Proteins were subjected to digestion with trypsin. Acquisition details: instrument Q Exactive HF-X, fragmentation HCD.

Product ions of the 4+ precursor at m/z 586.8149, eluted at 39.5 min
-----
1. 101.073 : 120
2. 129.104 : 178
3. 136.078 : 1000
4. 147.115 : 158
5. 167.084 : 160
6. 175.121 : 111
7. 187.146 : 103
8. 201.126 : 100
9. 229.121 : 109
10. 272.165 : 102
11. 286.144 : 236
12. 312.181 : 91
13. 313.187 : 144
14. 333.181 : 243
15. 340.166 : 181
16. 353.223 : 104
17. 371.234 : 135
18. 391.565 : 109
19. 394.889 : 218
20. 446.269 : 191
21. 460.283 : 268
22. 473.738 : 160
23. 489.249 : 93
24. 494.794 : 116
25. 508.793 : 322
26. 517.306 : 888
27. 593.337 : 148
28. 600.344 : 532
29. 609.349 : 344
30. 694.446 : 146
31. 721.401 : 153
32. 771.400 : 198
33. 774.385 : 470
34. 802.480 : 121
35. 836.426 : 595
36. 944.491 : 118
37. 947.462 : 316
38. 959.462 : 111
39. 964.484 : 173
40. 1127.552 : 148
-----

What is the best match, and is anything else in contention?
RAGKPLAPGANPSYQDGAFLGEK
Confidence: almost certain

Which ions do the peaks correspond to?
* 136.078 = Imm-Y
* 517.306 = b11++
* 836.426 = y8
* 600.344 = b13-H2O++
* 609.349 = b13++
* 508.793 = b11-NH3++
* 947.462 = y9-NH3
* 460.283 = b10++
* 333.181 = y3
* 446.269 = y4
* 340.166 = internal PGAN
* 129.104 = y1-H2O
* 964.484 = y9
* 473.738 = y9-H2O++
* 147.115 = y1
* 721.401 = y7
* 593.337 = y5
* 1127.552 = y10
* 694.446 = b7
* 101.073 = Imm-Q
Another precursor seems to contribute: LDGLGEVQADR, 2+, precursor 586.81. Ions: y1 175.121, b2 229.121, b3 286.144, y4 489.249, y7 774.385, y9 944.491